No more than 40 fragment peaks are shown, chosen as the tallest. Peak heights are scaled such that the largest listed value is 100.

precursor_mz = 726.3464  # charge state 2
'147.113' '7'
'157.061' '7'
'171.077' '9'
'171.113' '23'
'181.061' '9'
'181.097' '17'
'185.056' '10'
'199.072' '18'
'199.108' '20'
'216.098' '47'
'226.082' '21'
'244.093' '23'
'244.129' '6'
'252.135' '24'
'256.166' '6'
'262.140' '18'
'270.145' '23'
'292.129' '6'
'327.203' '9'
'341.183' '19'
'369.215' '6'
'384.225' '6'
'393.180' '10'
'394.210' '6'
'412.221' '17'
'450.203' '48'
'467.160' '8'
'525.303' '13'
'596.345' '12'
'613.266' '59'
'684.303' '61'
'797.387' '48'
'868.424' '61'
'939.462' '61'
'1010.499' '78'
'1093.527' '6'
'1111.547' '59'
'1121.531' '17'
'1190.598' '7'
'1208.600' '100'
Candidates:
* NEPTAAALAYGMDK (near certain)
Modifications: none; Elemental formula: C62H98N16O22S; Calculated mass: 1450.6762 Da; Explained intensity: 90%; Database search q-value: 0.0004; Neutral mass: 1450.678 Da; Termini: one end was not made by the enzyme
Peak annotations: {"147.113": "y1", "171.113": "int. PT-CO", "181.097": "int. PT-H2O", "199.108": "int. PT", "216.098": "a2", "226.082": "b2-H2O", "244.093": "b2", "244.129": "y2-H2O", "252.135": "int. PTA-H2O", "256.166": "int. AAL", "262.140": "y2", "270.145": "int. PTA", "292.129": "int. AYG", "327.203": "int. AAAL", "341.183": "int. PTAA", "393.180": "y3", "412.221": "int. PTAAA", "450.203": "y4", "467.160": "int. YGMD", "525.303": "int. PTAAAL", "613.266": "y5", "684.303": "y6", "797.387": "y7", "868.424": "y8", "939.462": "y9", "1010.499": "y10", "1093.527": "y11-H2O", "1111.547": "y11", "1190.598": "y12-H2O", "1208.600": "y12"}

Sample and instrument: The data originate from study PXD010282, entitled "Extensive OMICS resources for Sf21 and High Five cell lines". Species listed for the study: Spodoptera frugiperda and Trichoplusia ni. The sample: strain: High Five; material: cells; extract: tryptic peptides, high pH reversed-phase prefractionated; method: MaxQuant Andromeda peak list, HCD FTMS. Digestion was done with trypsin. Where isotope peaks gave a fragment's charge, it was converted to its singly charged m/z.